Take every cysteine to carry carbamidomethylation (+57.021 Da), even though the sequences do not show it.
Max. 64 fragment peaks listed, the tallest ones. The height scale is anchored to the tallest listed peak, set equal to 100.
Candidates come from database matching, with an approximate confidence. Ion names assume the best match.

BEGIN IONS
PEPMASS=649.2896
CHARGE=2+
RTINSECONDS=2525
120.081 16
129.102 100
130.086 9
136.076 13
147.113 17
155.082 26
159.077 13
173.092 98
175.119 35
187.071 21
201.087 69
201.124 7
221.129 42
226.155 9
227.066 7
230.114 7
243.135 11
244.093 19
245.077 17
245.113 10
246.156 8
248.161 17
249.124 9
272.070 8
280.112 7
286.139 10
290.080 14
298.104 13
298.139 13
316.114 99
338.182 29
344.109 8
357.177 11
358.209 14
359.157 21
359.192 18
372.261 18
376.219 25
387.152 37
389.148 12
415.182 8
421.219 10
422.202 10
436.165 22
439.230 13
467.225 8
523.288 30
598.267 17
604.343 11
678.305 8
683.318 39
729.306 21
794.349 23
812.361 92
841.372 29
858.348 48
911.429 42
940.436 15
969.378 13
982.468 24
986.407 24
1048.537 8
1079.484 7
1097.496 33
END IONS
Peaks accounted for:
m/z 129.102: y1-18
m/z 316.114: b3
m/z 173.092: a2
m/z 812.361: y6
m/z 201.087: b2
m/z 911.429: y7
m/z 683.318: y5
m/z 387.152: b4
m/z 1097.496: y9
m/z 523.288: y4
m/z 376.219: y3
m/z 982.468: y8
m/z 794.349: y6-18
m/z 436.165: int. CFQ
m/z 187.071: int. N[Deamidated]A
m/z 359.157: a4
m/z 359.192: y3-17
m/z 245.077: int. EN[Deamidated]
m/z 248.161: y2
m/z 147.113: y1
m/z 120.081: imm F
m/z 358.209: y3-18
m/z 290.080: int. EC
m/z 298.104: b3-18
m/z 159.077: int. N[Deamidated]A-28
m/z 389.148: int. VEC
m/z 286.139: int. N[Deamidated]AV
m/z 130.086: y1-17
m/z 272.070: int. EC-18
m/z 415.182: int. EN[Deamidated]AV
m/z 227.066: int. EN[Deamidated]-18
m/z 1079.484: y9-18
m/z 230.114: int. QT
Candidate: AEN[Deamidated]AVECFQTK
Confidence in the match: 0.99
Molecular formula: C54H84N14O21S | Precursor error: -0.7 ppm | Bond coverage: 9 of 10 | From protein: Alpha-fetoprotein (AFP, P02771) | Protein positions: 195-205 | Species: Homo sapiens | Precursor neutral mass: 1296.565 Da

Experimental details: The sample was obtained from Homo sapiens. Experimental condition: clinical group: histologically normal; time: fetal; material: heart; extract: basic reversed-phase peptide fractionation; method: basic reversed-phase fractionation, LTQ Orbitrap Elite; fraction: 01. enzyme=trypsin. For these spectra the fragmentation method was HCD.